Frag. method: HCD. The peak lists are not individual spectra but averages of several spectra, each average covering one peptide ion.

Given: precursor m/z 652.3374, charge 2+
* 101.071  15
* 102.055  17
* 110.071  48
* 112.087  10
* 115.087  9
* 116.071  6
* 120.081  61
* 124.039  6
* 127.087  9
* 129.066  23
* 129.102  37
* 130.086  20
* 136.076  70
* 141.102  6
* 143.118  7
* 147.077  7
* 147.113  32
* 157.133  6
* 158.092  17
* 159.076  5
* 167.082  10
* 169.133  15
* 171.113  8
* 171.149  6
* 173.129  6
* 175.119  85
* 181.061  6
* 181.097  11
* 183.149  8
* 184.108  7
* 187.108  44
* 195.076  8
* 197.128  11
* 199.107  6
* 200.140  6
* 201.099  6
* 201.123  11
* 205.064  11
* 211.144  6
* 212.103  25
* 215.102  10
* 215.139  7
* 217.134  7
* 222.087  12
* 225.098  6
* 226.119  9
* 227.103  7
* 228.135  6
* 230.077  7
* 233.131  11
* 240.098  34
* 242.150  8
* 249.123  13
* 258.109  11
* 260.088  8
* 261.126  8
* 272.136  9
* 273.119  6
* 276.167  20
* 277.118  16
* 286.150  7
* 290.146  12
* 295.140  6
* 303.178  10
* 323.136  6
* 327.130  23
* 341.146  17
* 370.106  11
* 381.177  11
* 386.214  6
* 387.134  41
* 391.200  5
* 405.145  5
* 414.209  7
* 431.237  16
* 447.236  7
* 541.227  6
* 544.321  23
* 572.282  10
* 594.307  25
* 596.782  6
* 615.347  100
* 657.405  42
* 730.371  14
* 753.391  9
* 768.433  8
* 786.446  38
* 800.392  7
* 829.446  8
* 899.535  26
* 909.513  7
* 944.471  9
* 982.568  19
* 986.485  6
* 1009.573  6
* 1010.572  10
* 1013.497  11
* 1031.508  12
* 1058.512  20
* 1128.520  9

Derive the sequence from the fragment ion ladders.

Converting the precursor at m/z 652.3374 (2+) to neutral mass gives 1302.660 Da.

y series, reading in from the C-terminus, initial value water plus a proton (19.018):
y1 175.119: +156.101 = R
y2 303.178: +128.059 = Q
y3 431.237: +128.059 = Q
y4 544.321: +113.084 = L/I
y5 657.405: +113.084 = L/I
y6 786.446: +129.041 = E
y7 899.535: +113.089 = L/I
Last y ion to MH+: 404.13 = an open gap

b ions in order from the N-terminus, measured from a proton (1.007):
b2 258.109: +257.102 = a gap that could be A + W, or E + Q
b3 405.145: +147.036 = M(+15.99)

So far the sequence reads <gap 257.102>M(ox)LELLQQR, with masses in place of the unread parts. Any L could be I.

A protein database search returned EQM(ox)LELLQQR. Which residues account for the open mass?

EQ accounts for the 257.102 gap (calc. 257.101).
Its calculated mass is 1302.660 Da, and the precursor gives 1302.660.

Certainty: 99%
Fragment annotation: {"175.119": "y1", "657.405": "y5", "387.134": "b3-H2O", "786.446": "y6", "240.098": "b2-H2O", "899.535": "y7", "544.321": "y4", "982.568": "y8-CH4SO", "158.092": "y1-NH3", "102.055": "a1", "341.146": "b3-CH4SO", "431.237": "y3", "101.071": "Q immonium", "258.109": "b2", "112.087": "R-NH3 immonium", "303.178": "y2", "768.433": "y6-H2O", "286.150": "y2-NH3", "414.209": "y3-NH3", "405.145": "b3"}